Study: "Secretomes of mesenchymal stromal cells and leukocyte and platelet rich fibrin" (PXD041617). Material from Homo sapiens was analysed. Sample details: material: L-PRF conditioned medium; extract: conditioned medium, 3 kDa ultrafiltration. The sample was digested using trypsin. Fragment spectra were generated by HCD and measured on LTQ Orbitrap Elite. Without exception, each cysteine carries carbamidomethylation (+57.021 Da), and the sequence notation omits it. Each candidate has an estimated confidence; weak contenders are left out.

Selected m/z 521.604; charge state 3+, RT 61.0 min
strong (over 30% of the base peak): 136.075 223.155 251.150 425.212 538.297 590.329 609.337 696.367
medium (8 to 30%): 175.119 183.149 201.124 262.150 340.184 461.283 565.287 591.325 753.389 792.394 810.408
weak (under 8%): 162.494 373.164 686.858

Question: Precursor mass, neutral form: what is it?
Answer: 1561.790 Da; that is (m/z − 1.00728) times 3.

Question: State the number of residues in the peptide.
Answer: Residues: 13.

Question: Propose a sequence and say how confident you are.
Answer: HLPLEYNSALYSR [very strong]

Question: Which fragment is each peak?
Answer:
136.075: Y immonium
175.119: y1
223.155: a2
251.150: b2
262.150: y2
340.184: int PLE
425.212: y3
461.283: b4
538.297: y4
590.329: b5
591.325: y5-H2O
609.337: y5
696.367: y6
753.389: b6
792.394: y7-H2O
810.408: y7

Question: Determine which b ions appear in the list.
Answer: b2, b4, b5 and b6.

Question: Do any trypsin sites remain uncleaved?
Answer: No.